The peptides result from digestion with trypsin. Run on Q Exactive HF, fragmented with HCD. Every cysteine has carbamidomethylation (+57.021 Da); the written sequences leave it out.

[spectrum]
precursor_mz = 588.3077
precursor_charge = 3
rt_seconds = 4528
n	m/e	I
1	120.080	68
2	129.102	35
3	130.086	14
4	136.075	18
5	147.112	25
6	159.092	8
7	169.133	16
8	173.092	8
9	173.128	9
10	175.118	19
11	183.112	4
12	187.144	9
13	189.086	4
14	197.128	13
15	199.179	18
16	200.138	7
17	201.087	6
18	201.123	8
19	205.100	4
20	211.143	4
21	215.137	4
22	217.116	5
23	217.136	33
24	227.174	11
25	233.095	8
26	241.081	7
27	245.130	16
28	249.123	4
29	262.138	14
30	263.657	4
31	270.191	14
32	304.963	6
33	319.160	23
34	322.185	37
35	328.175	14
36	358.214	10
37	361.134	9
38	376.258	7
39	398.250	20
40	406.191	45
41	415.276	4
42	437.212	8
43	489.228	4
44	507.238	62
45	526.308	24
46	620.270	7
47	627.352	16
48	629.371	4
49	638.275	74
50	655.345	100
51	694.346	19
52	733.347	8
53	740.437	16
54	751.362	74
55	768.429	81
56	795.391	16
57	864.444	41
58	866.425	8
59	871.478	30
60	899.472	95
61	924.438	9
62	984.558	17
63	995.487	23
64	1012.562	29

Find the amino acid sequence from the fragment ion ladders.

The precursor is at m/z 588.3077, its charge is 3+, and its neutral mass is 1761.901 Da.

y ladder (C-terminus first), start = water + proton (19.018):
y1 147.112: +128.094 = K
y2 262.138: +115.026 = D
y3 319.160: +57.022 = G
y4 406.191: +87.031 = S
y5 507.238: +101.047 = T
y6 638.275: +131.037 = M
y7 751.362: +113.087 = L/I
y8 864.444: +113.082 = L/I
y9 995.487: +131.043 = M
From the final y ion to the full peptide (MH+): 767.42 = an open gap

b ions in order from the N-terminus, measured from a proton (1.007):
b2 270.191: +269.184 = possibly L/I + R (order not shown)
b3 398.250: +128.059 = Q
b4 526.308: +128.058 = Q
b5 655.345: +129.037 = E
b6 768.429: +113.084 = L/I
b7 899.472: +131.043 = M
b8 1012.562: +113.090 = L/I

So far the sequence reads (269.184 Da)QQELMLLMTSGDK, with masses in place of the unread parts. Leu and Ile weigh the same, so both are written L.

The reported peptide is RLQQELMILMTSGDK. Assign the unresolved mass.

RL weighs 269.185, for the gap of 269.184.
The peptide's calculated mass is 1761.912 Da.

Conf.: 99%
Identified fragments:
655.345	b5
899.472	b7
768.429	b6
638.275	y6
751.362	y7
507.238	y5
406.191	y4
864.444	y8
129.102	y1-H2O
217.136	int(LM-CO)
871.478	a7
1012.562	b8
147.112	y1
526.308	b4
319.160	y3
995.487	y9
398.250	b3
199.179	int(IL-CO)
984.558	a8
627.352	a5
740.437	a6
795.391	y14-NH3^2+
245.130	int(LM)
262.138	y2
270.191	b2
130.086	y1-NH3
328.175	b5^2+
227.174	int(IL)
358.214	int(LMI)
361.134	int(TSGD)
233.095	int(MT)
733.347	y7-H2O
620.270	y6-H2O
189.086	int(TS)
489.228	y5-H2O
263.657	b4^2+
205.100	int(MT-CO)